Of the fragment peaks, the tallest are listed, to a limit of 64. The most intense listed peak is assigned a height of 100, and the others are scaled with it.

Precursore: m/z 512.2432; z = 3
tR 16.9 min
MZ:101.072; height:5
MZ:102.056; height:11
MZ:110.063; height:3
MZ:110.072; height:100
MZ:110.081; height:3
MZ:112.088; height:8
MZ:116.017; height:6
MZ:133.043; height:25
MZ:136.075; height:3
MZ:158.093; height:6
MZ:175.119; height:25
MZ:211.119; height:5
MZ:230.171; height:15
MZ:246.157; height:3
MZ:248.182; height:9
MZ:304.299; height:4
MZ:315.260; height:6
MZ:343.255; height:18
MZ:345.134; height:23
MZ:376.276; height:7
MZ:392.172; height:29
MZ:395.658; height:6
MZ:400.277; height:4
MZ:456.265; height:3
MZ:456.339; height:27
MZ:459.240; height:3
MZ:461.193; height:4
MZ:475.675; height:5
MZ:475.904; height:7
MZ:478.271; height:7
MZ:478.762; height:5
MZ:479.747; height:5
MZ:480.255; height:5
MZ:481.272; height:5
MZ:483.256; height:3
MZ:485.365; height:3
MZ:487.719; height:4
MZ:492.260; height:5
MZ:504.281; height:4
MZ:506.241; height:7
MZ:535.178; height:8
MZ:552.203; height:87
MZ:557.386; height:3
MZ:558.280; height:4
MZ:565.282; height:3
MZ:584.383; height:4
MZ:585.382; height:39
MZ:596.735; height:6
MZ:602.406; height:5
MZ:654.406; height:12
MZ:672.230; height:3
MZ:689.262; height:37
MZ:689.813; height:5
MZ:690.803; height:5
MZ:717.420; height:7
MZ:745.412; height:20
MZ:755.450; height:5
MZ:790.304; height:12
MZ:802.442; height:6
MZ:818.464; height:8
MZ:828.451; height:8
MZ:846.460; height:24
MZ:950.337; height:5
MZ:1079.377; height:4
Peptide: (tmt)-IIEC(cam)THC(cam)GC(cam)R - 99%
Chemical formula: C58[13C]4H104N19[15N]O19S3; Mass error: +1.6 ppm; Explained intensity: 79%; Cleavages seen: 8 of 9; Protein: Protein BUD31 homolog (Bud31, O70454); Protein positions: 131-140; Protein's organism: Rattus norvegicus; Order not fixed by the main ion series: G8-C9
Peaks accounted for: {"immonium H": 110.072, "y4": 552.203, "b3": 585.382, "y5": 689.262, "y3": 392.172, "b2": 456.339, "immonium C(cam)": 133.043, "y1": 175.119, "b5": 846.460, "y5 2+": 345.134, "b4": 745.412, "b1": 343.255, "whole tag": 230.171, "y6": 790.304, "immonium E": 102.056, "b5-H2O": 828.451, "y4-NH3": 535.178, "immonium R-NH3": 112.088, "a5": 818.464, "a4": 717.420, "prec-H2O 3+": 506.241, "y9 2+": 596.735, "y1-NH3": 158.093, "y6 2+": 395.658, "a1": 315.260, "y7 2+": 475.675, "b6 2+": 492.260, "y7": 950.337, "y8": 1079.377, "b6-H2O 2+": 483.256, "a3": 557.386, "y5-NH3": 672.230}

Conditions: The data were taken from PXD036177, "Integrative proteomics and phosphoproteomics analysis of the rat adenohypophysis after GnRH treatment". Material from Rattus norvegicus was analysed. Conditions of this sample: material: adenohypophysis; multiplexed conditions: negative control and GnRH (gonadorelin) treated. Digest: trypsin. The fragmentation method was HCD, and the measurements were made on Q Exactive HF.